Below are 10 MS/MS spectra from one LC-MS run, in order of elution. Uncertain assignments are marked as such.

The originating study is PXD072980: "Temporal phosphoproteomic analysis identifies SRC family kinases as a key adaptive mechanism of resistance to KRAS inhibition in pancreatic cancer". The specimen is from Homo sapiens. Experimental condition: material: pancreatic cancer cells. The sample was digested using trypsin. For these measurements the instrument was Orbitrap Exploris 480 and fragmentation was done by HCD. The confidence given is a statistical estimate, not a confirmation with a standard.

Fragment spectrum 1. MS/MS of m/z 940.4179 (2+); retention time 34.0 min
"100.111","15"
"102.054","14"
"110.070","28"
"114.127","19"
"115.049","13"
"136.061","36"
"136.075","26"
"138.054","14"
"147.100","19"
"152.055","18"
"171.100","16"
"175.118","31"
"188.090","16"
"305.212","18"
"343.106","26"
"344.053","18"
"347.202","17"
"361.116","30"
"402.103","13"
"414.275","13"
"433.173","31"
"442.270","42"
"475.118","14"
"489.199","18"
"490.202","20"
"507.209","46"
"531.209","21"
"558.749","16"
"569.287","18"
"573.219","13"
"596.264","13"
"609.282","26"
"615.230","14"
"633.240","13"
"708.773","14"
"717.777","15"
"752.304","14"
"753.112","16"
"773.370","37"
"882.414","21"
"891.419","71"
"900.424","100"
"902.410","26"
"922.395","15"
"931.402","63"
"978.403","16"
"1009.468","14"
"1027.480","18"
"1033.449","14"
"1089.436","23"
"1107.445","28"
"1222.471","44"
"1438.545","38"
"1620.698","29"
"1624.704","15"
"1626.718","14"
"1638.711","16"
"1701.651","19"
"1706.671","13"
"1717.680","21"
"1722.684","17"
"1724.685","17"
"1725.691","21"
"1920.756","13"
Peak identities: 175.118 (y1) | 347.202 (y3) | 978.403 (y8) | 1107.445 (y9) | 1222.471 (y10) | 1438.545 (y12) | 442.270 (b1) | 773.370 (b4) | 902.410 (b5) | 1033.449 (b6) | 596.264 (b8++) | 717.777 (b9++) | 1089.436 (y9-H2O) | 558.749 (b7-H2O++) | 708.773 (b9-H2O++) | 414.275 (a1) | 891.419 (parent-H3PO4++) | 931.402 (parent-H2O++) | 402.103 (int(TGY(+79.97))) | 102.054 (immonium E) | 110.070 (immonium H) | 136.075 (immonium Y) | 305.212 (cleaved tag)
Best candidate: (+304.21)-HTDDEMTGY(+79.97)VATR
Certainty: confident, 99%

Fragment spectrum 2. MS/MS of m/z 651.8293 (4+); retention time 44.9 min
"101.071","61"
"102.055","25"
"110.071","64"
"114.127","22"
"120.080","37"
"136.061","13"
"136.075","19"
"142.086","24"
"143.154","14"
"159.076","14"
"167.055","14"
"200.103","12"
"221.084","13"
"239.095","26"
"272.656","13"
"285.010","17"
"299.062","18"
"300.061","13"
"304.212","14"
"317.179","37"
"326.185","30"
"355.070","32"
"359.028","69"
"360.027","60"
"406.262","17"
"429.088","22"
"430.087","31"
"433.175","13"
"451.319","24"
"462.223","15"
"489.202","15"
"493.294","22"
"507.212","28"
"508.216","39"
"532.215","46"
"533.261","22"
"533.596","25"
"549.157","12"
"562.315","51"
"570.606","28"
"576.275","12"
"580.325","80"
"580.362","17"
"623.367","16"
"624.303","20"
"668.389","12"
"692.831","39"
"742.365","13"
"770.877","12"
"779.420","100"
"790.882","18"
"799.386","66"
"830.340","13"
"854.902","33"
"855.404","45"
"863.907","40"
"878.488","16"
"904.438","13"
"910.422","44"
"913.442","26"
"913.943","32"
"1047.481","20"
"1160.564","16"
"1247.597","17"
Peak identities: 451.319 (y1) | 580.362 (y2) | 910.422 (y4) | 1047.481 (y5) | 1160.564 (y6) | 1247.597 (y7) | 624.303 (y7++) | 692.831 (y8++) | 462.223 (y8+++) | 742.365 (y9++) | 770.877 (y10++) | 799.386 (y11++) | 533.261 (y11+++) | 863.907 (y12++) | 576.275 (y12+++) | 913.442 (y13++) | 406.262 (b1) | 493.294 (b2) | 580.325 (b3) | 779.420 (b5) | 878.488 (b6) | 854.902 (y12-H2O++) | 904.438 (y13-H2O++) | 562.315 (b3-H2O) | 159.076 (int(SA)) | 200.103 (int(AQ)) | 101.071 (immonium Q) | 102.055 (immonium E) | 110.071 (immonium H) | 136.075 (immonium Y) | 533.596 (y11+++ isotope) | 855.404 (y12-H2O++ isotope) | 913.943 (y13++ isotope)
Best candidate: (+304.21)-TSSAQVEGGVHSLHSY(+79.97)EK(+304.21)
Certainty: confident, 99%

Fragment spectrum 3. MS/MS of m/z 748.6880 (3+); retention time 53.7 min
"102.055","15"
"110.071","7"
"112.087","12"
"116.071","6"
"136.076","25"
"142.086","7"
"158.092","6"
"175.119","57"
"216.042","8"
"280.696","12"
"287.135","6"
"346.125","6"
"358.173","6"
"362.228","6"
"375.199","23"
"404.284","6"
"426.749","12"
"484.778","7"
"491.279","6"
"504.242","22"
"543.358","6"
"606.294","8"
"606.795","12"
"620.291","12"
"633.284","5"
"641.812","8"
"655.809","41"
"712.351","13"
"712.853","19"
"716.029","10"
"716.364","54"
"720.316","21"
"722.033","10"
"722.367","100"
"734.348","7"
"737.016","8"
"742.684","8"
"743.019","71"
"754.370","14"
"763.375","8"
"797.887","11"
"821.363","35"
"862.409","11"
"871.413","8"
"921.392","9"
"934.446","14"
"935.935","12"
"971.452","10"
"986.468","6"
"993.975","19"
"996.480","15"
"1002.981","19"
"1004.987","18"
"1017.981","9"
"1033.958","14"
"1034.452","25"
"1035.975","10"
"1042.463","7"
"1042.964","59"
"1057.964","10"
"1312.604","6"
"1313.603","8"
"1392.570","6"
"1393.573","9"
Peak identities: 175.119 (y1) | 375.199 (y3) | 504.242 (y4) | 633.284 (y5) | 720.316 (y6) | 821.363 (y7) | 934.446 (y8) | 1392.570 (y12) | 404.284 (b1) | 280.696 (b2++) | 362.228 (b3++) | 426.749 (b4++) | 620.291 (b7++) | 655.809 (b8++) | 712.351 (b9++) | 158.092 (y1-NH3) | 287.135 (y2-NH3) | 358.173 (y3-NH3) | 543.358 (b2-NH3) | 716.029 (parent-H3PO4+++) | 742.684 (parent-H2O+++) | 743.019 (parent-NH3+++) | 346.125 (int(SEE)) | 102.055 (immonium E) | 112.087 (immonium R-NH3) | 136.076 (immonium Y) | 216.042 (immonium Y(ph)) | 712.853 (b9++ isotope) | 1393.573 (y12 isotope)
Best candidate: (+304.21)-VRYEGSY(+79.97)ALTSEEAER
Certainty: confident, 98%

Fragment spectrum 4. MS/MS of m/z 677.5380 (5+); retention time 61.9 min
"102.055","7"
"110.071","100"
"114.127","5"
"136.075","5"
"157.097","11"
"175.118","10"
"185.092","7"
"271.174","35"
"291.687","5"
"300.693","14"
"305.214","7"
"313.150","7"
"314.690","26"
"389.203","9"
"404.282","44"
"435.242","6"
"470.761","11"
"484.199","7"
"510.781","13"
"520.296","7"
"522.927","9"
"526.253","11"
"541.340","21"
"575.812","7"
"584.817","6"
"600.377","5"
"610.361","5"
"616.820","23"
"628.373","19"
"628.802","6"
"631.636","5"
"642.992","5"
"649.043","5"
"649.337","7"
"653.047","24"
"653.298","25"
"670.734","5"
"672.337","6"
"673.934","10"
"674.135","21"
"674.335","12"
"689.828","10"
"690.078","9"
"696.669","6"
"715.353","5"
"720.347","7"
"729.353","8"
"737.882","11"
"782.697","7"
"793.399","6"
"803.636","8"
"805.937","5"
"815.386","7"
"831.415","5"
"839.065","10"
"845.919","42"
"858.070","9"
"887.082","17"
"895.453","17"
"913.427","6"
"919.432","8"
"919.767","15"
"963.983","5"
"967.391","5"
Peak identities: 175.118 (y1) | 510.781 (y5++) | 616.820 (y7++) | 737.882 (y9++) | 845.919 (y11++) | 895.453 (y12++) | 963.983 (y13++) | 642.992 (y13+++) | 815.386 (y17+++) | 839.065 (y18+++) | 858.070 (y19+++) | 887.082 (y20+++) | 919.432 (y21+++) | 404.282 (b1) | 541.340 (b2) | 271.174 (b2++) | 628.373 (b3) | 314.690 (b3++) | 435.242 (b6++) | 470.761 (b7++) | 520.296 (b8++) | 584.817 (b9++) | 649.337 (b10++) | 729.353 (b11++) | 672.337 (y8-H2O++) | 793.399 (y10-H2O++) | 610.361 (b3-H2O) | 575.812 (b9-H2O++) | 720.347 (b11-H2O++) | 600.377 (a3) | 673.934 (parent-H2O^5) | 674.135 (parent-NH3^5) | 157.097 (int(SP-CO)) | 185.092 (int(SP)) | 313.150 (int(PSGA)) | 484.199 (int(C(+57.02)HVS)) | 102.055 (immonium E) | 110.071 (immonium H) | 136.075 (immonium Y) | 305.214 (cleaved tag) | 674.335 (parent-NH3^5 isotope) | 919.767 (y21+++ isotope)
Best candidate: (+304.21)-VHSPSGAVEEC(+57.02)HVSELEPDK(+304.21)Y(+79.97)AVR
Certainty: confident, 99%

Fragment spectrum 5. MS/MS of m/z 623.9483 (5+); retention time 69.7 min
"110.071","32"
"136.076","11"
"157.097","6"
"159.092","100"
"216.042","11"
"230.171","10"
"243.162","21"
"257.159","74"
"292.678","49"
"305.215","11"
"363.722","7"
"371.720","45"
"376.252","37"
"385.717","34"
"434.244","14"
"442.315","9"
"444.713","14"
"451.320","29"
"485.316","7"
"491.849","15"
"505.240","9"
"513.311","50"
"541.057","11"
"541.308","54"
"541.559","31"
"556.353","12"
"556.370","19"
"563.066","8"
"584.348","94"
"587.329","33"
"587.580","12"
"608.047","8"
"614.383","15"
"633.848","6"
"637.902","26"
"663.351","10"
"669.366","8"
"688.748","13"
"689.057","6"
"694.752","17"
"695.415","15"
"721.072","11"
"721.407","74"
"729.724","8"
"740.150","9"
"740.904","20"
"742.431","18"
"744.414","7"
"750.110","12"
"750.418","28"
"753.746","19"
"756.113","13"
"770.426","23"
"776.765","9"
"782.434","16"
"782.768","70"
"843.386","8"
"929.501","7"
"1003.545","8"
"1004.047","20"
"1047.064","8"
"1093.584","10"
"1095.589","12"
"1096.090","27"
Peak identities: 451.320 (y1) | 442.315 (y2++) | 491.849 (y3++) | 556.370 (y4++) | 637.902 (y5++) | 695.415 (y6++) | 608.047 (y7+++) | 689.057 (y8+++) | 721.407 (y9+++) | 750.418 (y10+++) | 782.768 (y11+++) | 376.252 (b1) | 513.311 (b2) | 257.159 (b2++) | 584.348 (b3) | 292.678 (b3++) | 770.426 (b4) | 385.717 (b4++) | 434.244 (b5++) | 485.316 (a2) | 556.353 (a3) | 742.431 (a4) | 110.071 (immonium H) | 136.076 (immonium Y) | 159.092 (immonium W) | 216.042 (immonium Y(ph)) | 305.215 (cleaved tag)
Best candidate: (+304.21)-AHAWPSPY(+79.97)K(+304.21)DYEVK(+304.21)K(+304.21)
Certainty: leaning, 70%
Could also be: (+304.21)-AHAWPS(+79.97)PYK(+304.21)DYEVK(+304.21)K(+304.21) (doubtful, 30%)

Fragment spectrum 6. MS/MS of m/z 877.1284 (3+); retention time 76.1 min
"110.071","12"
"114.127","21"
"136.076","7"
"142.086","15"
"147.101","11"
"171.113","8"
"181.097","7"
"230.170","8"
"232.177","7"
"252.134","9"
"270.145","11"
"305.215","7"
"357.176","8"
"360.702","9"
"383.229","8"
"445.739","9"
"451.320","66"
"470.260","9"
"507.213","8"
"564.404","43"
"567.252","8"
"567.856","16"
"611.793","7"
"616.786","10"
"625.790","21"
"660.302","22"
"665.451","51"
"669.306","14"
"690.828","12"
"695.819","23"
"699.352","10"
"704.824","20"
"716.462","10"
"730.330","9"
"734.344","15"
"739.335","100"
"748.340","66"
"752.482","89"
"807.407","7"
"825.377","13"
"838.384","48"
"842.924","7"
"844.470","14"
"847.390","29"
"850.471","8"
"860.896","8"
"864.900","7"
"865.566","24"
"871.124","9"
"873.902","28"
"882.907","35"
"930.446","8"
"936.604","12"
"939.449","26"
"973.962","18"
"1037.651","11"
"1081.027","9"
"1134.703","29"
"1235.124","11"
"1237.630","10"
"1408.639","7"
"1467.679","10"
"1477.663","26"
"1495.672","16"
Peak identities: 451.320 (y1) | 564.404 (y2) | 665.451 (y3) | 752.482 (y4) | 865.566 (y5) | 936.604 (y6) | 1037.651 (y7) | 1134.703 (y8) | 567.856 (y8++) | 360.702 (b4++) | 625.790 (b8++) | 669.306 (b9++) | 1408.639 (b10) | 704.824 (b10++) | 1495.672 (b11) | 748.340 (b11++) | 847.390 (b13++) | 882.907 (b14++) | 939.449 (b15++) | 567.252 (b7-H2O++) | 616.786 (b8-H2O++) | 660.302 (b9-H2O++) | 695.819 (b10-H2O++) | 1477.663 (b11-H2O) | 739.335 (b11-H2O++) | 838.384 (b13-H2O++) | 873.902 (b14-H2O++) | 930.446 (b15-H2O++) | 973.962 (b16-H2O++) | 1081.027 (b18-H2O++) | 1467.679 (a11) | 844.470 (parent-H3PO4+++) | 871.124 (parent-H2O+++) | 252.134 (int(PTA-H2O)) | 270.145 (int(PTA)) | 357.176 (int(ASPT)) | 383.229 (int(PTAL)) | 470.260 (int(PTALS)) | 136.076 (immonium Y) | 305.215 (cleaved tag)
Best candidate: (+304.21)-SGRDY(+79.97)STVSASPTALSTLK(+304.21)
Certainty: confident, 99%

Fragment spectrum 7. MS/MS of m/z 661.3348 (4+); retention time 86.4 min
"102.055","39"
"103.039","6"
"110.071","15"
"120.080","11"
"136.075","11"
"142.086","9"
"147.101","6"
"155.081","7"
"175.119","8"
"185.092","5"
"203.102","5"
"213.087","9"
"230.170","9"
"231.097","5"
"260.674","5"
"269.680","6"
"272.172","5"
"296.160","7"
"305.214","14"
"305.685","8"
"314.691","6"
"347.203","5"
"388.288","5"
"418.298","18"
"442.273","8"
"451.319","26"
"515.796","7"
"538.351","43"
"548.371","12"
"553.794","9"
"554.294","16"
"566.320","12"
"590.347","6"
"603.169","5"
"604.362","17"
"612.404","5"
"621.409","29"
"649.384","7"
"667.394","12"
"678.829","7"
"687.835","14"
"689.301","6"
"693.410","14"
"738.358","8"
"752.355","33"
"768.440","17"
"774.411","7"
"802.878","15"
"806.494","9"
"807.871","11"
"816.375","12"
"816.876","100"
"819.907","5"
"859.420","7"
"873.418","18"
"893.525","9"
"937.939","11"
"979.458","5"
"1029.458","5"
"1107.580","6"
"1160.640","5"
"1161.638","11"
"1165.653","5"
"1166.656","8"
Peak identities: 451.319 (y1) | 538.351 (y2) | 269.680 (y2++) | 667.394 (y3) | 768.440 (y4) | 693.410 (b4) | 806.494 (b5) | 893.525 (b6) | 515.796 (b7++) | 566.320 (b8++) | 687.835 (b9++) | 752.355 (b10++) | 816.876 (b11++) | 873.418 (b12++) | 937.939 (b13++) | 260.674 (y2-H2O++) | 649.384 (y3-H2O) | 678.829 (b9-H2O++) | 807.871 (b11-H2O++) | 979.458 (b14-H2O++) | 203.102 (int(ET-CO)) | 213.087 (int(ET-H2O)) | 231.097 (int(ET)) | 603.169 (int(TY(+79.97)EE)) | 102.055 (immonium E) | 110.071 (immonium H) | 136.075 (immonium Y) | 305.214 (cleaved tag)
Best candidate: (+304.21)-TTSVISHTY(+79.97)EEIETESK(+304.21)
Certainty: confident, 99%

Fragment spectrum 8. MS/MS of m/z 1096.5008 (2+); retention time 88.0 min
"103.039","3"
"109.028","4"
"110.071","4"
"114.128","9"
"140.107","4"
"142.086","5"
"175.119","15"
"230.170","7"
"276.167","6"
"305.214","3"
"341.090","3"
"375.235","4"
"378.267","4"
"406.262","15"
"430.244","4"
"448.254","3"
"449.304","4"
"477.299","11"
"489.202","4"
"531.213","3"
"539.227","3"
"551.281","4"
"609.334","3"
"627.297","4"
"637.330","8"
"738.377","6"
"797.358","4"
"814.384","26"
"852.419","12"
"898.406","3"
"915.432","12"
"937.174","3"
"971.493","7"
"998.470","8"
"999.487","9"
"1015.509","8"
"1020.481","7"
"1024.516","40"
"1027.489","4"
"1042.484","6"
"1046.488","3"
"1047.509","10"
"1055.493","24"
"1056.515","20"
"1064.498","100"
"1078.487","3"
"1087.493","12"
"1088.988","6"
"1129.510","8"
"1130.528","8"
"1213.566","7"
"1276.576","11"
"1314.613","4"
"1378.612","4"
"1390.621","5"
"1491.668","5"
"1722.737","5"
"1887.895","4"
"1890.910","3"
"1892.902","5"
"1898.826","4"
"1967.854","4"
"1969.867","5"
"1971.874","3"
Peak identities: 175.119 (y1) | 276.167 (y2) | 375.235 (y3) | 814.384 (y6) | 915.432 (y7) | 406.262 (b1) | 477.299 (b2) | 637.330 (b3) | 738.377 (b4) | 852.419 (b5) | 999.487 (b6) | 1130.528 (b7) | 1378.612 (b9) | 797.358 (y6-NH3) | 898.406 (y7-NH3) | 998.470 (y8-CH4SO) | 1129.510 (y9-CH4SO) | 1276.576 (y10-CH4SO) | 1390.621 (y11-CH4SO) | 1491.668 (y12-CH4SO) | 1722.737 (y14-CH4SO) | 1213.566 (b8-CH4SO) | 1314.613 (b9-CH4SO) | 1898.826 (b13-H2O) | 378.267 (a1) | 449.304 (a2) | 609.334 (a3) | 971.493 (a6) | 1047.509 (parent-H3PO4++) | 1064.498 (parent-CH4SO++) | 1087.493 (parent-H2O++) | 539.227 (int(PY(+79.97)VV)) | 305.214 (cleaved tag)
Best candidate: (+304.21)-TAC(+57.02)TNFMM(+15.99)TPY(+79.97)VVTR
Certainty: leaning, 65%
Could also be: (+304.21)-TAC(+57.02)TNFM(+15.99)MTPY(+79.97)VVTR (doubtful, 35%)

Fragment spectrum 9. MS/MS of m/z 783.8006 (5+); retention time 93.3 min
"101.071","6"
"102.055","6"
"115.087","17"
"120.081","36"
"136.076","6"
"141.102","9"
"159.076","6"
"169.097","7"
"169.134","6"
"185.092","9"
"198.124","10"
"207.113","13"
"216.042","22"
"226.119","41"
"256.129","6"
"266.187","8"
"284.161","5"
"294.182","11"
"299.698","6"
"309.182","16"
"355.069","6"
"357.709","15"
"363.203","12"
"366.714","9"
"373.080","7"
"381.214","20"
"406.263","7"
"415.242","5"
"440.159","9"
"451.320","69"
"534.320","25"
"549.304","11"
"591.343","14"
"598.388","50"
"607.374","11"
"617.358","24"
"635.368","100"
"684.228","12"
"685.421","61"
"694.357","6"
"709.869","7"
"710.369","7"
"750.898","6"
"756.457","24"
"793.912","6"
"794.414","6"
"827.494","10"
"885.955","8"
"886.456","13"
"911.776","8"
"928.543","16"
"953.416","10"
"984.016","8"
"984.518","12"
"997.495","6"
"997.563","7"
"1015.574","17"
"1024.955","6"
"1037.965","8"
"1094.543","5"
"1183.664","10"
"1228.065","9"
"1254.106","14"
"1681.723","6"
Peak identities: 451.320 (y1) | 598.388 (y2) | 299.698 (y2++) | 685.421 (y3) | 756.457 (y4) | 827.494 (y5) | 1254.106 (y19++) | 406.263 (b1) | 534.320 (b2) | 635.368 (b3) | 928.543 (b6) | 1015.574 (b7) | 1183.664 (b9) | 617.358 (b3-H2O) | 997.563 (b7-H2O) | 607.374 (a3) | 141.102 (int(PA-CO)) | 159.076 (int(AS)) | 169.097 (int(PA)) | 185.092 (int(SP)) | 198.124 (int(PQ-CO)) | 226.119 (int(PQ)) | 256.129 (int(SPA)) | 284.161 (int(PVS)) | 294.182 (int(PPV)) | 355.069 (int(Y(+79.97)E-H2O)) | 373.080 (int(Y(+79.97)E)) | 381.214 (int(PPVS)) | 440.159 (int(PVY(+79.97))) | 549.304 (int(PPVSPA)) | 684.228 (int(PVY(+79.97)ED)) | 101.071 (immonium Q) | 102.055 (immonium E) | 120.081 (immonium F) | 136.076 (immonium Y) | 216.042 (immonium Y(ph))
Best candidate: (+304.21)-TQTPPVSPAPQPTEERLPSSPVY(+79.97)EDAASFK(+304.21)
Certainty: leaning, 75%
Could also be: (+304.21)-TQTPPVSPAPQPTEERLPSS(+79.97)PVYEDAASFK(+304.21) (doubtful, 10%)

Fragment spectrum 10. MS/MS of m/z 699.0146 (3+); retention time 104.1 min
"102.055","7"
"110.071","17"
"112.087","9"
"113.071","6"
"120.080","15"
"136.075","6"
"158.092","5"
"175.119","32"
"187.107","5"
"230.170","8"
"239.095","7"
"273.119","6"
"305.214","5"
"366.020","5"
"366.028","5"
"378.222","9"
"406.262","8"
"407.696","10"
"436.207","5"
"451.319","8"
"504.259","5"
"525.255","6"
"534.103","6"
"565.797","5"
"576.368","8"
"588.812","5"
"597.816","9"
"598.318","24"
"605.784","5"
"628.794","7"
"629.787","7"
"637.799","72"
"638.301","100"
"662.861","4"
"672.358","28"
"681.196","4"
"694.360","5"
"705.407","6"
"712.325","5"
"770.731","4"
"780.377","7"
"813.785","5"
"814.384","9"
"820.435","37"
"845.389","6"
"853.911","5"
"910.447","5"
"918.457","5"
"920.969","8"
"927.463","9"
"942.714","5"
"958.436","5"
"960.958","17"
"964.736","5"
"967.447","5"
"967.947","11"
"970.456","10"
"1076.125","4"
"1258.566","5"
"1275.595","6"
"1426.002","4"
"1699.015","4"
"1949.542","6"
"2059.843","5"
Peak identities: 175.119 (y1) | 705.407 (y6) | 820.435 (y7) | 597.816 (y10++) | 1275.595 (b8) | 638.301 (b8++) | 960.958 (b14++) | 158.092 (y1-NH3) | 588.812 (y10-H2O++) | 1258.566 (b8-NH3) | 629.787 (b8-NH3++) | 112.087 (immonium R-NH3) | 120.080 (immonium F) | 305.214 (cleaved tag)
Best candidate: (+304.21)-C(+57.02)LS(+79.97)VGMSRDAVRFGR
Certainty: doubtful, 35%
Could also be: (+304.21)-TGLEDPERY(+79.97)LFVDR selected as M+1 (doubtful, 25%); (+304.21)-C(+57.02)LSVGMS(+79.97)RDAVRFGR (doubtful, 5%)